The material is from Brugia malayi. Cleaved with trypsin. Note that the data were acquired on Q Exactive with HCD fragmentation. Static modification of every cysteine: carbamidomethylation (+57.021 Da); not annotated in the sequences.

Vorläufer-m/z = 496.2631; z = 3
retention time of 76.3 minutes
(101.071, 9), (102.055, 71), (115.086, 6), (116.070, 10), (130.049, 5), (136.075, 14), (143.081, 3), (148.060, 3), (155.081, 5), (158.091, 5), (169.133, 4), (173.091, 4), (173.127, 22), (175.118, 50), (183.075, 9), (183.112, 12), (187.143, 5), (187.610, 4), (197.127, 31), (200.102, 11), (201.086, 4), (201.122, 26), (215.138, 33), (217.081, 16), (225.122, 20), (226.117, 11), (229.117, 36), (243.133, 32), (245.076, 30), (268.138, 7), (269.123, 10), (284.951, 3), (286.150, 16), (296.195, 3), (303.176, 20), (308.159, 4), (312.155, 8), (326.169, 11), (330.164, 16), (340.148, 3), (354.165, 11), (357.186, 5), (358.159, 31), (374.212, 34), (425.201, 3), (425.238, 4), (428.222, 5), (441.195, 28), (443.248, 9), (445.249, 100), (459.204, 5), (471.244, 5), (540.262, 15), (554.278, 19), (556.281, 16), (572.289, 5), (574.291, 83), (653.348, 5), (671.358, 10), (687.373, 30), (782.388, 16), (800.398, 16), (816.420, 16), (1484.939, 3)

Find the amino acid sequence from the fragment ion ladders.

The neutral mass calculated from the precursor m/z 496.2631 and charge 3+ is 1485.767 Da.

Here is the y series, read from the C-terminus and starting from water plus a proton (19.018):
y1 175.118: +156.100 = R
y2 303.176: +128.058 = Q
y3 374.212: +71.036 = A
y4 445.249: +71.037 = A
y5 574.291: +129.042 = E
y6 687.373: +113.082 = L/I
y7 816.420: +129.047 = E
Remaining mass between the last y ion and MH+: 670.35 = a gap, not read here

b fragments, read from the N-terminus, starting with one proton (1.007):
b2 229.117: +228.110 = perhaps D + L/I, or E + V, or M + P (order unknown)
b3 358.159: +129.042 = E
b4 471.244: +113.085 = L/I
b5 572.289: +101.045 = T
b6 671.358: +99.069 = V
b7 800.398: +129.040 = E

From these steps alone: {228.110}ELTVELEAAQR. L is written for L/I.

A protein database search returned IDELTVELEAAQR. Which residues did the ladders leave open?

ID accounts for the 228.110 gap (calc. 228.111).
The whole peptide comes to 1485.767 Da, against 1485.767 measured.

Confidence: 99%
Assignments: 175.118 y_1 | 303.176 y_2 | 374.212 y_3 | 187.610 y_3++ | 445.249 y_4 | 574.291 y_5 | 687.373 y_6 | 816.420 y_7 | 229.117 b_2 | 358.159 b_3 | 471.244 b_4 | 572.289 b_5 | 671.358 b_6 | 800.398 b_7 | 158.091 y_1-NH3 | 286.150 y_2-NH3 | 357.186 y_3-NH3 | 428.222 y_4-NH3 | 556.281 y_5-H2O | 340.148 b_3-H2O | 554.278 b_5-H2O | 653.348 b_6-H2O | 782.388 b_7-H2O | 201.122 a_2 | 330.164 a_3 | 443.248 a_4 | 115.086 internal AA-CO | 143.081 internal AA | 173.091 internal EA-CO | 183.075 internal EA-H2O | 187.143 internal LT-CO | 197.127 internal LT-H2O | 200.102 internal AQ | 201.086 internal EA | 215.138 internal LT | 217.081 internal DE-CO | 225.122 internal EL-H2O | 243.133 internal EL | 245.076 internal DE | 459.204 internal DELT | 101.071 immonium Q | 102.055 immonium E